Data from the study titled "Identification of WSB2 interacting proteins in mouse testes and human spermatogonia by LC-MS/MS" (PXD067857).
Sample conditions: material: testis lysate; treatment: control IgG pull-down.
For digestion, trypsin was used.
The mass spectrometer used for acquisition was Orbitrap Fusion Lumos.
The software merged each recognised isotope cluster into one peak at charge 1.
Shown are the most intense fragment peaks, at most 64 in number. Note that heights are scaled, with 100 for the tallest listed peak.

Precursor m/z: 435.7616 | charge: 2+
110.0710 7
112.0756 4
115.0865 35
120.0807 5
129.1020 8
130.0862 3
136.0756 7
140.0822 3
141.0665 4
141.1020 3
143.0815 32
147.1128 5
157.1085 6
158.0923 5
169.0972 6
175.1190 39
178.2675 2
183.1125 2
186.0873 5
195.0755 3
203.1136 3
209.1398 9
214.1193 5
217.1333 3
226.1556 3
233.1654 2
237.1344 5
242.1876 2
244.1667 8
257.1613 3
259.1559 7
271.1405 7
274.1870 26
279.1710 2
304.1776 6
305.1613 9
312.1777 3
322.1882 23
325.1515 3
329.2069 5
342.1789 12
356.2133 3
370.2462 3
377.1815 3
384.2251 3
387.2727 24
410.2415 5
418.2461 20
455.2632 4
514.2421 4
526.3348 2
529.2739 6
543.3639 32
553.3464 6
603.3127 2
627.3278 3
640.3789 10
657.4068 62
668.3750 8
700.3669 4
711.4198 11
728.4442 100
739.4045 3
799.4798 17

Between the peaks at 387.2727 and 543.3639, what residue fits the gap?
Spacing 156.0912 -> lysine (K) with formylation, residue mass 156.0899.

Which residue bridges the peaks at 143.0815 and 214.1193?
Observed difference: 71.0378. Matching residue: alanine (A). Residue mass: 71.0371.

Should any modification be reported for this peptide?
Yes, as follows: formylation on K5.

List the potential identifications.
AAANK(fo)LVR (confidence 90%)

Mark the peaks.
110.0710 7 unknown
112.0756 4 unknown
115.0865 35 a2
120.0807 5 unknown
129.1020 8 unknown
130.0862 3 unknown
136.0756 7 unknown
140.0822 3 unknown
141.0665 4 unknown
141.1020 3 unknown
143.0815 32 b2
147.1128 5 unknown
157.1085 6 y1-H2O
158.0923 5 y1-NH3
169.0972 6 unknown
175.1190 39 y1
178.2675 2 unknown
183.1125 2 unknown
186.0873 5 AN internal
195.0755 3 unknown
203.1136 3 unknown
209.1398 9 unknown
214.1193 5 b3
217.1333 3 unknown
226.1556 3 unknown
233.1654 2 unknown
237.1344 5 unknown
242.1876 2 unknown
244.1667 8 unknown
257.1613 3 y2-NH3
259.1559 7 unknown
271.1405 7 NK(fo) internal
274.1870 26 y2
279.1710 2 unknown
304.1776 6 unknown
305.1613 9 unknown
312.1777 3 unknown
322.1882 23 unknown
325.1515 3 unknown
329.2069 5 y5(2+)
342.1789 12 ANK(fo) internal
356.2133 3 y6-NH3(2+)
370.2462 3 y3-NH3
377.1815 3 unknown
384.2251 3 NK(fo)L internal
387.2727 24 y3
410.2415 5 unknown
418.2461 20 unknown
455.2632 4 ANK(fo)L internal
514.2421 4 unknown
526.3348 2 y4-NH3
529.2739 6 unknown
543.3639 32 y4
553.3464 6 unknown
603.3127 2 unknown
627.3278 3 unknown
640.3789 10 y5-NH3
657.4068 62 y5
668.3750 8 unknown
700.3669 4 unknown
711.4198 11 y6-NH3
728.4442 100 y6
739.4045 3 unknown
799.4798 17 y7

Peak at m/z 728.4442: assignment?
The m/z 728.4442 peak is y6, meaning the last 6 residues (ANKLVR), charge 1+.

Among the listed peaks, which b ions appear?
b2 and b3.

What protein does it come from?
Myosin-10 (MYH10, P35580, Homo sapiens), residues 1838 to 1845 (shared; other genes: 1).

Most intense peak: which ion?
The ion observed at m/z 728.4442 is y6. It represents the last 6 residues (ANKLVR), charge 1+.